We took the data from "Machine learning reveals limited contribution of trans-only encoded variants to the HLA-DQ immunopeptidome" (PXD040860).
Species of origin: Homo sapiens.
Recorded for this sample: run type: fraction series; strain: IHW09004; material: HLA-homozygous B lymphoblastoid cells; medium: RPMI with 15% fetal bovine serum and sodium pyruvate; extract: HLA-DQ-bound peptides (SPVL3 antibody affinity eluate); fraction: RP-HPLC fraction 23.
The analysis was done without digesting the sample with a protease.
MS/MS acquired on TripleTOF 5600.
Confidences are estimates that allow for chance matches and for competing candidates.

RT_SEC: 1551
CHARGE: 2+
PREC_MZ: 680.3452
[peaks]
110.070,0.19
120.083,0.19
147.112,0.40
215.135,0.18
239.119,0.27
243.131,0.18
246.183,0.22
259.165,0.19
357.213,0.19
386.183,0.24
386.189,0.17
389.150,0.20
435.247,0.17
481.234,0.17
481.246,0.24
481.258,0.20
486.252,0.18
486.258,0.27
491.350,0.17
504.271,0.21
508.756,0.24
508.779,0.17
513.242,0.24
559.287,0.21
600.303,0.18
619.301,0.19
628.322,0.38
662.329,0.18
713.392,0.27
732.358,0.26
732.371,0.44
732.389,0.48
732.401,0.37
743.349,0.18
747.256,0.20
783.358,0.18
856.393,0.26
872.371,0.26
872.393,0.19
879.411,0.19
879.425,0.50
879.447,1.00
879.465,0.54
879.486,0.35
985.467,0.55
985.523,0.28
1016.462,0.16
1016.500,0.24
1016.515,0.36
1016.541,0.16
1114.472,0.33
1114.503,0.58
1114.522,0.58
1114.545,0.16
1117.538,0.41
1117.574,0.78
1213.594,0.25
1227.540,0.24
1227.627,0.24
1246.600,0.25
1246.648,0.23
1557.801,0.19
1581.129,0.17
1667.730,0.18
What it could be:
1. LETHFLDEEVK [0.99]
Molecular formula: C61H94N14O21; Explained intensity: 44%; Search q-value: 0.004; Observed mass: 1358.676 Da
Ions assigned: y7 (879.447), b9 (1114.503), b8 (985.467), y6 (732.371), y9 (1117.538), y1 (147.112), b5 (628.322), TH internal (239.119), y4-H2O (486.258), b7 (856.393), y10 (1246.600), b10 (1213.594), y8++ (508.756), HFLD internal (513.242), THF internal (386.183), b4 (481.246), y8 (1016.500), y2 (246.183), y9++ (559.287), y4 (504.271), immonium F (120.083), y3-H2O (357.213), y5 (619.301), immonium H (110.070), b2 (243.131), a2 (215.135)